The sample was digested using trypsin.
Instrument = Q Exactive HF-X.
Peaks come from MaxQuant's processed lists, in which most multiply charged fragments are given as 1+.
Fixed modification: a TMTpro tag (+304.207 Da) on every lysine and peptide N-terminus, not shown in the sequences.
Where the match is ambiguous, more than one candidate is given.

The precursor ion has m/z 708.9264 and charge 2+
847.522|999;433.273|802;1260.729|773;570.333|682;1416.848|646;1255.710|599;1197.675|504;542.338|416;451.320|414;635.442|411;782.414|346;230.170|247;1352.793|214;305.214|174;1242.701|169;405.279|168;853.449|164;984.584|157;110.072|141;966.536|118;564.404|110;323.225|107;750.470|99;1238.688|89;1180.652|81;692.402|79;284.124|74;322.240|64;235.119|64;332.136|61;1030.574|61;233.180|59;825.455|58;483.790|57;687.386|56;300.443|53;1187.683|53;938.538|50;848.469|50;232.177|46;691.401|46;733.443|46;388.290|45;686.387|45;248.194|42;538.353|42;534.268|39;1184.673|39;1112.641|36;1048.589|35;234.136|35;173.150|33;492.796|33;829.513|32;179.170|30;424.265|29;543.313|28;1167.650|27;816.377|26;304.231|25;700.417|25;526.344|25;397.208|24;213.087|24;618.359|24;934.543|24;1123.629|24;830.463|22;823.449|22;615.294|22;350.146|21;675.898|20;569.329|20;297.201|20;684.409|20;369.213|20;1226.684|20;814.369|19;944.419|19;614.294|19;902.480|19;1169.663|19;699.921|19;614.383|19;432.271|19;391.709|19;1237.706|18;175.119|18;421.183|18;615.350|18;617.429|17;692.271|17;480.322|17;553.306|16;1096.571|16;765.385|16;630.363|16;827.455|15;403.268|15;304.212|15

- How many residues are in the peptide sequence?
  Residues: 7.

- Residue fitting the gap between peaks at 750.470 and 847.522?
  They sit 97.052 apart, and that matches proline (P) (residue mass 97.053).

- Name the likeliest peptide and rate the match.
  {"QHPDALK": "99%"}

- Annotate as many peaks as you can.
  110.072 (imm(H)); 213.087 (internal PD); 235.119 (internal HP); 284.124 (internal PDA); 305.214 (intact tag); 350.146 (internal HPD); 391.709 (b4++); 397.208 (internal PDAL); 405.279 (a1); 421.183 (internal HPDA); 424.265 (y5++); 433.273 (b1); 451.320 (y1); 483.790 (y6-H2O++); 492.796 (y6++); 542.338 (a2); 553.306 (b2-NH3); 564.404 (y2); 570.333 (b2); 617.429 (y3-H2O); 635.442 (y3); 699.921 (precursor-H2O++); 700.417 (precursor-NH3++); 733.443 (y4-NH3); 750.470 (y4); 765.385 (b4-NH3); 782.414 (b4); 825.455 (a5); 829.513 (y5-H2O); 847.522 (y5); 853.449 (b5); 938.538 (a6); 966.536 (b6); 984.584 (y6); 1416.848 (precursor)

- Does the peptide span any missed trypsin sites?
  None present.

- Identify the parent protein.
  Nebulin-related-anchoring protein (NRAP, Q86VF7), residues 963 to 969.

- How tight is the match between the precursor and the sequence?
  Error in ppm: 0.0 (calculated m/z 708.9264).

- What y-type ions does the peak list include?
  y1, y2, y3, y4, y5 and y6.